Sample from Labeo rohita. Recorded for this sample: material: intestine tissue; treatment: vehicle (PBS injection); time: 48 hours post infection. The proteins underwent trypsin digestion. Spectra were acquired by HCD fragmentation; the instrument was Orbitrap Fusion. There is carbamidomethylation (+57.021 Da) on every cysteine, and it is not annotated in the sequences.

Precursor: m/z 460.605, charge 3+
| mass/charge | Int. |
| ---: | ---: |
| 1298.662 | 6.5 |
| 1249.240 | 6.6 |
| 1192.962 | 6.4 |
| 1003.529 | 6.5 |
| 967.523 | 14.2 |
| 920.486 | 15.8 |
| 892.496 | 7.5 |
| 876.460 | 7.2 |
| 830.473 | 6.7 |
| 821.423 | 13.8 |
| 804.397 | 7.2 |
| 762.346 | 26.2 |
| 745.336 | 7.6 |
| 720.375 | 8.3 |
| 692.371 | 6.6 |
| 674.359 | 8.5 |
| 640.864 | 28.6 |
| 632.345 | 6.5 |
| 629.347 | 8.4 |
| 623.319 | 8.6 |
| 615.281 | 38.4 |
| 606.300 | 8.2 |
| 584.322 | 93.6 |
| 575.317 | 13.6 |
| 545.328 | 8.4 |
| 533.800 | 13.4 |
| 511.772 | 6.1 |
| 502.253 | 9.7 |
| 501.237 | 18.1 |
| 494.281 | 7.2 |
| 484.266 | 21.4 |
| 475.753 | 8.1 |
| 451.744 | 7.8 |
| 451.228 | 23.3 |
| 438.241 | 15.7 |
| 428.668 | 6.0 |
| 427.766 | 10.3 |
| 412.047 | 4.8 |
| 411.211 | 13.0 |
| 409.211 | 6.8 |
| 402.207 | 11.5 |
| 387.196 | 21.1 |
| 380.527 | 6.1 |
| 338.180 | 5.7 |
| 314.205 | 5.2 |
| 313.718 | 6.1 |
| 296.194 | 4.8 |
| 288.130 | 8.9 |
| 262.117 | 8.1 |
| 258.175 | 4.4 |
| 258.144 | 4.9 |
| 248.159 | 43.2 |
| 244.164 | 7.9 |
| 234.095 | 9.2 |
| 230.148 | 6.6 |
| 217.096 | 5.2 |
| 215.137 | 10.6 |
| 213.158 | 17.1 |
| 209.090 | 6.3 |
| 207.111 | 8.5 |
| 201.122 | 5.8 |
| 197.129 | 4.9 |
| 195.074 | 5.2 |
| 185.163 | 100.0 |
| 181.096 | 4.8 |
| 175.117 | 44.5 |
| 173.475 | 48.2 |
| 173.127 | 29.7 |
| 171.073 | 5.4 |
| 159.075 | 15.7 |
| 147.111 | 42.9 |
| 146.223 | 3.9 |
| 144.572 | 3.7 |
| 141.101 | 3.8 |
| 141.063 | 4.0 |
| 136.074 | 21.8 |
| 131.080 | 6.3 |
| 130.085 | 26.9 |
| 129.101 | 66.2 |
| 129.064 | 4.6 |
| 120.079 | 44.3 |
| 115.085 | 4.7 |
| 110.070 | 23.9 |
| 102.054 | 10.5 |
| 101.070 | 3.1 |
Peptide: VITVHREPTVTK
Est. probability: 99%
Mods: none
Chemical formula: C61H106N18O18
Share of listed intensity explained: 45%
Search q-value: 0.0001
Protein's organism: Labeo rohita
Order not shown by the fragments: R6-E7, P8-V10
Labelled peaks: y1 = 147.111, y2 = 248.159, y5 = 545.328, y7 = 830.473, y8 = 967.523, y8++ = 484.266, y9++ = 533.800, y10++ = 584.322, y11++ = 640.864, b2 = 213.158, b3 = 314.205, y1-H2O = 129.101, y1-NH3 = 130.085, y2-H2O = 230.148, y8-NH3++ = 475.753, y10-H2O++ = 575.317, y11-NH3++ = 632.345, b3-H2O = 296.194, a2 = 185.163, internal TVH = 338.180, internal TVHR = 494.281, imm(E) = 102.054, imm(H) = 110.070